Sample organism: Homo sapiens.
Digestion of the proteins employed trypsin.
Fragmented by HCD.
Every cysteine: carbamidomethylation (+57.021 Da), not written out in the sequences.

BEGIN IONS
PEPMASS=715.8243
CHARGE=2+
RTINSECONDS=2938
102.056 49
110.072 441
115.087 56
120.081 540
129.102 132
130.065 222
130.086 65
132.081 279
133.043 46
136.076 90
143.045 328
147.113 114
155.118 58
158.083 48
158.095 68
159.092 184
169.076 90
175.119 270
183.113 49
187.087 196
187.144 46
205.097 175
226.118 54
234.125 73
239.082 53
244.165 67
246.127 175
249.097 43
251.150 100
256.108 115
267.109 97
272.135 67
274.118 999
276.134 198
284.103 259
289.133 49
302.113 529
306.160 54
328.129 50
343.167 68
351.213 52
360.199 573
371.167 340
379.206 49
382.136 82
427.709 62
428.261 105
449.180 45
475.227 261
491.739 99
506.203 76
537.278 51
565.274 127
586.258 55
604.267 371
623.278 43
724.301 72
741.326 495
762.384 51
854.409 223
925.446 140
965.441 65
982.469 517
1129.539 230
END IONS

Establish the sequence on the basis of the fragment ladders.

Precursor record: m/z 715.8243 | charge 2+ | neutral mass 1429.634 Da.

y fragments, read from the C-terminus, starting with one water and one proton (19.018):
y1 175.119: +156.101 = R
y3 360.199: +185.080 = perhaps A + N, or G + Q (order unknown)
y4 475.227: +115.028 = D
y5 604.267: +129.040 = E
y6 741.326: +137.059 = H
y7 854.409: +113.083 = L/I
y8 925.446: +71.037 = A
y9 982.469: +57.023 = G
y10 1129.539: +147.070 = F
Last y -> MH+ (whole peptide): 301.10 = perhaps D + W (order unknown)

Take a proton (1.007) as the start and read the b series from the N-terminus:
b2 302.113: +301.106 = perhaps D + W (order unknown)
b3 449.180: +147.067 = F
b4 506.203: +57.023 = G

From these steps alone: (301.106 Da)FGALHED(185.080 Da)R. L = Leu or Ile.

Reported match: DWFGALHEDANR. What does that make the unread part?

The gap of 301.106 is DW, calculated 301.106.
The gap of 185.080 is AN, calculated 185.080.
Peptide mass: 1429.637 Da (calculated).

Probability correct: 0.99
Annotation: 102.06 -> Imm-E, 110.07 -> Imm-H, 120.08 -> Imm-F, 158.10 -> y1-NH3, 159.09 -> Imm-W, 175.12 -> y1, 205.10 -> int(FG), 249.10 -> int(HE-H2O), 251.15 -> int(LH), 267.11 -> int(HE), 272.14 -> y2-NH3, 274.12 -> a2, 276.13 -> int(FGA), 284.10 -> b2-H2O, 302.11 -> b2, 360.20 -> y3, 371.17 -> y6++, 379.21 -> int(GALH), 382.14 -> int(HED), 427.71 -> y7++, 449.18 -> b3, 475.23 -> y4, 491.74 -> y9++, 506.20 -> b4, 565.27 -> y10++, 586.26 -> y5-H2O, 604.27 -> y5, 724.30 -> y6-NH3, 741.33 -> y6, 854.41 -> y7, 925.45 -> y8, 965.44 -> y9-NH3, 982.47 -> y9, 1129.54 -> y10